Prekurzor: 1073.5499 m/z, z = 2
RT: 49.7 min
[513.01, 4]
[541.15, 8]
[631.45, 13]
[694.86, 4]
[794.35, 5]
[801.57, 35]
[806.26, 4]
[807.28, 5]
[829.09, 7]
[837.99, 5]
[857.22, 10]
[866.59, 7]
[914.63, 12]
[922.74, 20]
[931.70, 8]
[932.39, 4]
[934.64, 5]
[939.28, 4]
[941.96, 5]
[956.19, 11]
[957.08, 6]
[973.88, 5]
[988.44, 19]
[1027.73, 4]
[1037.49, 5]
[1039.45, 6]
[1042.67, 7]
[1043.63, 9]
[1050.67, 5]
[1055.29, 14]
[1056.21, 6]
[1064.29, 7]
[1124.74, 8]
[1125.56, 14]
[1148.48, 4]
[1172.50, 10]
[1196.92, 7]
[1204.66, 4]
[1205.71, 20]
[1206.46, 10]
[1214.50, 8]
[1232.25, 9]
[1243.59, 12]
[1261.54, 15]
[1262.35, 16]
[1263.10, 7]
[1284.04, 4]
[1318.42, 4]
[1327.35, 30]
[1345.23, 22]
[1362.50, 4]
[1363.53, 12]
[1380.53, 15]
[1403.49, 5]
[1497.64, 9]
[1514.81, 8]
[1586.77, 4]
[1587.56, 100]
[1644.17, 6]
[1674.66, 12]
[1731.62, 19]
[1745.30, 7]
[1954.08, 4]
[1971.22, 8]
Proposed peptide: LGLMGSPSC(cam)AEEIGLETIIR
Conf.: near certain, 99%
Mods: carbamidomethylation on C9; Elemental formula: C91H156N24O31S2; Mass error: +2.0 ppm; Intensity explained: 50%; Bond coverage: 11 of 19; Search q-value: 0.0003; Precursor neutral mass: 2145.085 Da; Order taken from the database: L1-G2, L3-M4, P7-S8, G14-L15, E16-R20
Fragment assignments:
1587.56,y14
801.57,y7
1327.35,b13-H2O
1731.62,y16
988.44,y18 2+
631.45,y5
1243.59,y11
1674.66,y15
914.63,y8
956.19,b10-H2O
1172.50,y10
1043.63,y9
1497.64,b15-H2O
1232.25,b12
541.15,b6-H2O
1214.50,b12-H2O
866.59,y16 2+
957.08,b10-H2O isotope
837.99,y15 2+
794.35,y14 2+
1403.49,y12

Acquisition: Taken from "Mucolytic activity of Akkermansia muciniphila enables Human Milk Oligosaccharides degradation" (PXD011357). Organism(s): Akkermansia muciniphila ATCC BAA-835. Conditions of this sample: strain: Muc T (ATCC BAA-835); material: cells; genotype: wild type; medium: basal medium with 0.5% purified mucin; time: 15 h. The protease used was trypsin. Acquired on LTQ Orbitrap with CID. Fragment masses are of low resolution, good to about 0.5 m/z.